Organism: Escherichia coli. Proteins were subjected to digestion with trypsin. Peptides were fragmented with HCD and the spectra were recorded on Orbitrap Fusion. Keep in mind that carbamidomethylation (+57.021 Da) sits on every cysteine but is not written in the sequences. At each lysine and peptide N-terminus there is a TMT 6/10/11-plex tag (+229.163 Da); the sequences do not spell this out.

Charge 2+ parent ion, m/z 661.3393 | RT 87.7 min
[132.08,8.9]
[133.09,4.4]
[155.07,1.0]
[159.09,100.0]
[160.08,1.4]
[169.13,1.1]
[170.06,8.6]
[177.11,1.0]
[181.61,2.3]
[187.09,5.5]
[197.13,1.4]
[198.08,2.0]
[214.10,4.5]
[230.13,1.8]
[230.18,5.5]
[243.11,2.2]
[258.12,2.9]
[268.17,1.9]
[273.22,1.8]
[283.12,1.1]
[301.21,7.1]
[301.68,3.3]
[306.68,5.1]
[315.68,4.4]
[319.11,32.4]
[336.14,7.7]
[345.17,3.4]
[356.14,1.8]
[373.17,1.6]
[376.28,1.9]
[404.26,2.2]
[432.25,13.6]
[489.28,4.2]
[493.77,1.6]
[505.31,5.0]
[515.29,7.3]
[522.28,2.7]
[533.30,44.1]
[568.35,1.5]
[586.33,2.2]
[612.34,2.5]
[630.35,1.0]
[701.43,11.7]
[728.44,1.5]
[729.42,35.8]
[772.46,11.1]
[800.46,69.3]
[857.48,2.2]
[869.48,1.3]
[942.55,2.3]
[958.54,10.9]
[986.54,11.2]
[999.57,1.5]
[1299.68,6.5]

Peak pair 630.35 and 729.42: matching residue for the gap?
The observed gap, 99.07, agrees with the residue mass of valine (V), 99.07.

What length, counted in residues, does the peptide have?
A total of 9 residues.

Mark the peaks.
| m/z | ion |
|---|---|
| 159.09 | Imm-W |
| 169.13 | int. PV-CO |
| 197.13 | int. PV |
| 230.13 | int. AW-CO |
| 258.12 | int. AW |
| 268.17 | int. PVA |
| 273.22 | a(1) |
| 301.21 | b(1) |
| 336.14 | y(2) |
| 345.17 | int. WW-CO |
| 373.17 | int. WW |
| 404.26 | a(2) |
| 432.25 | b(2) |
| 505.31 | a(3) |
| 515.29 | b(3)-H2O |
| 533.30 | b(3) |
| 612.34 | b(4)-H2O |
| 630.35 | b(4) |
| 701.43 | a(5) |
| 729.42 | b(5) |
| 772.46 | a(6) |
| 800.46 | b(6) |
| 958.54 | a(7) |
| 986.54 | b(7) |

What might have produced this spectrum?
1) AMTPVAWWM: very high

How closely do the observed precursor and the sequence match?
Error +6.0 ppm vs. calculated m/z 661.3354.

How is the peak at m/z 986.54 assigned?
The annotation at m/z 986.54 is b(7), which stands for the first 7 residues (AMTPVAW), charge 1+.